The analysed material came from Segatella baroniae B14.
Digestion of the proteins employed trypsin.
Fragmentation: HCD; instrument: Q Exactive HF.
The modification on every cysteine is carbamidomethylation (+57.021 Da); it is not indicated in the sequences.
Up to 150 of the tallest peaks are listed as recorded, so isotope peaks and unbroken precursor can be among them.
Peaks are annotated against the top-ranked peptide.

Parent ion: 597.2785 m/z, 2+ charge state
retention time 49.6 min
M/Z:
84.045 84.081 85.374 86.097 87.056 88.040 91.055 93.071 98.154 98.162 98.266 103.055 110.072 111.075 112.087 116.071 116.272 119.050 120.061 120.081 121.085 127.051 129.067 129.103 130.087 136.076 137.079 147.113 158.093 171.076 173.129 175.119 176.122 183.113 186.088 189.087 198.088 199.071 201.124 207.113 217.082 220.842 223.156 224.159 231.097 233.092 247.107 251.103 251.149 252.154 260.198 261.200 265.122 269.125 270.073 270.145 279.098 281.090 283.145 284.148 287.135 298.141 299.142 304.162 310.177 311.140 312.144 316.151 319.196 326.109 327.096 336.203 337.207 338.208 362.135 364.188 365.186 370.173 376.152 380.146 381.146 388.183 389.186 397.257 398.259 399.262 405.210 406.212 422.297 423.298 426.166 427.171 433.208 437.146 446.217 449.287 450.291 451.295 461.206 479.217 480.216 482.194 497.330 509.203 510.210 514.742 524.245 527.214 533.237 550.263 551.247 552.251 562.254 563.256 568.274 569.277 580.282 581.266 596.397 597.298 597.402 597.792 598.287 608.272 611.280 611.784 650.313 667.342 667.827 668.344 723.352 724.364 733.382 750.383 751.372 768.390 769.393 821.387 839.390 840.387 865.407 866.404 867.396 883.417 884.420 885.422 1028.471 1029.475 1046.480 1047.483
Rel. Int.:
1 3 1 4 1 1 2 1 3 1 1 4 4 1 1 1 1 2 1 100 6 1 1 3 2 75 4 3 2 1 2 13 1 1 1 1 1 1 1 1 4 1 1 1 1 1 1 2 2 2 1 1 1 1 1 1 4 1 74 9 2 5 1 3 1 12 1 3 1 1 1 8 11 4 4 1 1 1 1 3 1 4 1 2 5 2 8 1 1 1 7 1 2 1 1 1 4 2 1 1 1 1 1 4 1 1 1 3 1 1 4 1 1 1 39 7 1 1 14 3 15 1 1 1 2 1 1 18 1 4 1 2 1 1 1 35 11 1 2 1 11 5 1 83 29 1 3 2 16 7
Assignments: 175.119 y1 +R; 304.162 y2 +E; 405.210 y3 +T; 568.274 y4 +Y; 667.342 y5 +V; 768.390 y6 +T; 883.417 y7 +D; 1046.480 y8 +Y; 311.140 b2 +FY; 426.166 b3 +D; 527.214 b4 +T; 158.093 y1-NH3; 287.135 y2-NH3; 388.183 y3-NH3; 550.263 y4-H2O; 551.247 y4-NH3; 650.313 y5-NH3; 750.383 y6-H2O; 865.407 y7-H2O; 433.208 y7-H2O 2+; 1028.471 y8-H2O; 514.742 y8-H2O 2+; 509.203 b4-H2O; 608.272 b5-H2O; 283.145 a2; 173.129 internal-TV-CO; 183.113 internal-TV-H2O; 189.087 internal-DT-CO; 199.071 internal-DT-H2O; 201.124 internal-TV; 217.082 internal-DT; 231.097 internal-TE; 251.103 internal-YD-CO; 279.098 internal-YD; 298.141 internal-DTV-H2O; 316.151 internal-DTV; 362.135 internal-YDT-H2O; 364.188 internal-TVY; 380.146 internal-YDT; 479.217 internal-YDTV; 84.045 Imm-E-H2O; 88.040 Imm-D; 112.087 Imm-R-NH3; 120.081 Imm-F; 136.076 Imm-Y; 121.085 Imm-F iso1; 137.079 Imm-Y iso1; 176.122 y1 iso1; 284.148 a2 iso1; 299.142 internal-DTV-H2O iso1; 312.144 b2 iso1; 381.146 internal-YDT iso1; 389.186 y3-NH3 iso1; 406.212 y3 iso1; 427.171 b3 iso1; 510.210 b4-H2O iso1; 552.251 y4-NH3 iso1; 569.277 y4 iso1; 668.344 y5 iso1; 769.393 y6 iso1; 866.404 y7-H2O iso1; 884.420 y7 iso1; 885.422 y7 iso2; 1029.475 y8-H2O iso1; 1047.483 y8 iso1
Possible identities:
#1 FYDTVYTER - 0.99
Formula: C55H76N12O18 | Mass error: +2.0 ppm | Protein's organism: Segatella baroniae | Observed mass: 1192.542 Da